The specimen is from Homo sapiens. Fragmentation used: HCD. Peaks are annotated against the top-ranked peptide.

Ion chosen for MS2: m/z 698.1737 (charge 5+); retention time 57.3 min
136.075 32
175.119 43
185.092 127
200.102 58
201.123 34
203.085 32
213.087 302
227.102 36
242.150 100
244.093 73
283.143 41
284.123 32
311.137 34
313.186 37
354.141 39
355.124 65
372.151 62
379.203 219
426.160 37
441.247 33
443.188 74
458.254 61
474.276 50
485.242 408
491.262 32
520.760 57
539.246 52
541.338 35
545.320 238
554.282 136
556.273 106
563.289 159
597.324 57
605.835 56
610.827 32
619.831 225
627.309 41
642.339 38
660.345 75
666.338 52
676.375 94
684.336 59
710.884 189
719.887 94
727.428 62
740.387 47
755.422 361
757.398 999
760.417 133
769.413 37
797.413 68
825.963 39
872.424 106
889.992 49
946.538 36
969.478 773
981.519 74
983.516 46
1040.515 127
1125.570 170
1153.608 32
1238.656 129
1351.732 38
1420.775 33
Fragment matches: 175.119 [y1], 545.320 [y4], 660.345 [y5], 757.398 [y6], 379.203 [y6²⁺], 872.424 [y7], 969.478 [y8], 485.242 [y8²⁺], 1040.515 [y9], 520.760 [y9²⁺], 1153.608 [y10], 203.085 [b2], 458.254 [b4], 642.339 [b6], 755.422 [b7], 981.519 [b9], 491.262 [b9²⁺], 1125.570 [b11], 563.289 [b11²⁺], 1238.656 [b12], 619.831 [b12²⁺], 1351.732 [b13], 676.375 [b13²⁺], 719.887 [b14²⁺], 825.963 [b16²⁺], 889.992 [b17²⁺], 946.538 [b18²⁺], 554.282 [b11-H2O²⁺], 610.827 [b12-H2O²⁺], 710.884 [b14-H2O²⁺], 760.417 [b15-H2O²⁺], 727.428 [a7], 185.092 [int(PS)], 200.102 [int(AQ)], 201.123 [int(SL)], 213.087 [int(PD)], 227.102 [int(PE)], 242.150 [int(LQ)], 244.093 [int(QD)], 284.123 [int(APD)], 313.186 [int(QIA)], 372.151 [int(QQD)], 441.247 [int(QIAQ)], 443.188 [int(AQQD)], 597.324 [int(PESGLL)]
Best hit: MAVRPSLPESGLLSVLQIAQQDLAPDPDAWLR
Confidence in the match: firm
Modifications: none
Elemental formula: C155H252N42O47S
Calculated mass: 3485.8341 Da
Bond coverage: 20 of 31
Protein's organism: Homo sapiens
Measured neutral mass: 3485.832 Da
Stretches of unproven order: M1-A2, V3-R4, P5-S6, P8-E9, S10-G11, V15-L16, A19-D22, A29-L31